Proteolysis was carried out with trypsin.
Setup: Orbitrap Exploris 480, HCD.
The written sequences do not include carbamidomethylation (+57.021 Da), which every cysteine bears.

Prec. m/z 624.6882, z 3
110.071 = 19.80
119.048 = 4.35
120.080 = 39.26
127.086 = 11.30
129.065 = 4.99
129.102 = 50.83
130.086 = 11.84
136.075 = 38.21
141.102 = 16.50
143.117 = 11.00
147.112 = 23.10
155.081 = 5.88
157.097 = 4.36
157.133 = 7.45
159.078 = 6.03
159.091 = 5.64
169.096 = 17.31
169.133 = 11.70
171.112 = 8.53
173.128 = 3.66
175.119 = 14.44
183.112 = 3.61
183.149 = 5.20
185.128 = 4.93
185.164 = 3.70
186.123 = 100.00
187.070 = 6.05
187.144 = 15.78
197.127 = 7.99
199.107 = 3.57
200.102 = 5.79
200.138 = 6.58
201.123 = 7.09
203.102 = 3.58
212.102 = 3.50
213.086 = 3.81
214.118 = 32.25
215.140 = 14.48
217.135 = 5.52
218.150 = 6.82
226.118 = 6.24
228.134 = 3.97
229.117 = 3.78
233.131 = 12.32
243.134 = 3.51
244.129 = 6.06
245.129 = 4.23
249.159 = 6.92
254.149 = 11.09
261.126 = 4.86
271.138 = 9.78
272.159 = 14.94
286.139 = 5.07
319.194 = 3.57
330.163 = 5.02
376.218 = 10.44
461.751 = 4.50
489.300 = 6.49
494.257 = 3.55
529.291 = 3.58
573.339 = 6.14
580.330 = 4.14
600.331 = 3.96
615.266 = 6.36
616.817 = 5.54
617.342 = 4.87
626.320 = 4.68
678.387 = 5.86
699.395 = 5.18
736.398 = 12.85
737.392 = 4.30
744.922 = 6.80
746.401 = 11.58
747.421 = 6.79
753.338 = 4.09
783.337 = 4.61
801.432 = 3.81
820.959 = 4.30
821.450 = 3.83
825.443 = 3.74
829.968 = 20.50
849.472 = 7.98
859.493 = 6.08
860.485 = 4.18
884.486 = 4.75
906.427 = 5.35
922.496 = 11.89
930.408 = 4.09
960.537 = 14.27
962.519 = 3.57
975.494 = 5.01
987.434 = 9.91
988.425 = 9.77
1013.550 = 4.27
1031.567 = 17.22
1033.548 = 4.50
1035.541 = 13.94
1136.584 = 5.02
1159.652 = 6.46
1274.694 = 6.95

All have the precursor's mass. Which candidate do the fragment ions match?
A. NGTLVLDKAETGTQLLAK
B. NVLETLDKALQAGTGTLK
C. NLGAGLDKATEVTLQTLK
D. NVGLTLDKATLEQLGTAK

The answer is D, NVGLTLDKATLEQLGTAK. For the b and y ions, the match counts are 7 for A, 3 for B, 3 for C and 17 for D.

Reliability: very high
Labelled peaks:
m/z 129.102: y_1-H2O
m/z 130.086: y_1-NH3
m/z 147.112: y_1
m/z 186.123: a_2
m/z 200.138: y_2-H2O
m/z 201.123: y_2-NH3
m/z 214.118: b_2
m/z 218.150: y_2
m/z 254.149: int(GLT-H2O)
m/z 271.138: b_3
m/z 272.159: int(GLT)
m/z 319.194: y_3
m/z 330.163: int(TLD)
m/z 376.218: y_4
m/z 489.300: y_5
m/z 580.330: y_11^2
m/z 600.331: y_6-NH3
m/z 736.398: y_14-NH3^2
m/z 744.922: y_14^2
m/z 746.401: y_7
m/z 820.959: y_16-H2O^2
m/z 821.450: y_16-NH3^2
m/z 829.968: y_16^2
m/z 859.493: y_8
m/z 960.537: y_9
m/z 1013.550: b_10
m/z 1031.567: y_10
m/z 1159.652: y_11
m/z 1274.694: y_12